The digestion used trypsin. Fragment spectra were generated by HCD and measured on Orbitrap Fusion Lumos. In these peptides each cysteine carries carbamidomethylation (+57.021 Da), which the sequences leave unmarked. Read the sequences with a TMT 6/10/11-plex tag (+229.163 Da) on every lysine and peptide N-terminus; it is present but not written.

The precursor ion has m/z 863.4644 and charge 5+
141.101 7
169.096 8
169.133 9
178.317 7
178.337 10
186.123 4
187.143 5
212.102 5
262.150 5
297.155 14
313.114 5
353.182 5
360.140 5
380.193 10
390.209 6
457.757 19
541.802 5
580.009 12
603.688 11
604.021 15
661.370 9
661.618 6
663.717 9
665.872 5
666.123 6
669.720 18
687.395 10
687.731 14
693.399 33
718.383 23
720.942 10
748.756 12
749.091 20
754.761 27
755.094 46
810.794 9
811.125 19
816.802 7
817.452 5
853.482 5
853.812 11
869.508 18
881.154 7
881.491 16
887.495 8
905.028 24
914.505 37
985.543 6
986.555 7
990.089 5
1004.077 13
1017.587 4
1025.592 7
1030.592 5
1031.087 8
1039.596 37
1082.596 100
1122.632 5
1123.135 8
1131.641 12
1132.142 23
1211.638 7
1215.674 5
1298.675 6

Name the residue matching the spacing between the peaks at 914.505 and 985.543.
That is a gap of 71.038, so it matches alanine (A) (residue mass 71.037).

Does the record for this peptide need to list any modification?
None to report.

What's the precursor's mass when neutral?
4312.286 Da = 5 × (m/z − 1.00728).

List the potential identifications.
RVEIQMPKPAEAPTAPSPAQTLENSEPAPVSQLQSR
Confidence: 99%
Competing matches: none found

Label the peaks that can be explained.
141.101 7 PA-CO internal
169.096 8 PA internal
169.133 9 ?
178.317 7 ?
178.337 10 ?
186.123 4 ?
187.143 5 ?
212.102 5 ?
262.150 5 y2
297.155 14 PAQ internal
313.114 5 ?
353.182 5 APSP internal
360.140 5 ?
380.193 10 ?
390.209 6 y3
457.757 19 y8 2+
541.802 5 y10 2+
580.009 12 b11 3+
603.688 11 b12 3+
604.021 15 b12 3+ M+1
661.370 9 ?
661.618 6 ?
663.717 9 ?
665.872 5 ?
666.123 6 ?
669.720 18 b14 3+
687.395 10 ?
687.731 14 ?
693.399 33 b15 3+
718.383 23 y6
720.942 10 b8 2+
748.756 12 ?
749.091 20 ?
754.761 27 b17 3+
755.094 46 b17 3+ M+1
810.794 9 b19 3+
811.125 19 b19 3+ M+1
816.802 7 ?
817.452 5 y7
853.482 5 b20 3+
853.812 11 b20 3+ M+1
869.508 18 b11 2+
881.154 7 ?
881.491 16 ?
887.495 8 ?
905.028 24 b12 2+
914.505 37 y8
985.543 6 y9
986.555 7 y9 M+1
990.089 5 ?
1004.077 13 b14 2+
1017.587 4 ?
1025.592 7 ?
1030.592 5 b15-H2O 2+
1031.087 8 b15-NH3 2+
1039.596 37 b15 2+
1082.596 100 y10
1122.632 5 b17-H2O 2+
1123.135 8 b17-NH3 2+
1131.641 12 b17 2+
1132.142 23 b17 2+ M+1
1211.638 7 y11
1215.674 5 b19 2+
1298.675 6 y12

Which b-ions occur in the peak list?
b8, b11, b12, b14, b15, b17, b19 and b20.

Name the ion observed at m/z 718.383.
At m/z 718.383: y6, corresponding to the last 6 residues (SQLQSR), charge 1+.

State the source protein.
Septin-9 (SEPTIN9, Q9UHD8), residues 187 to 222.

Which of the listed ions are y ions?
y2, y3, y6, y7, y8, y9, y10, y11 and y12.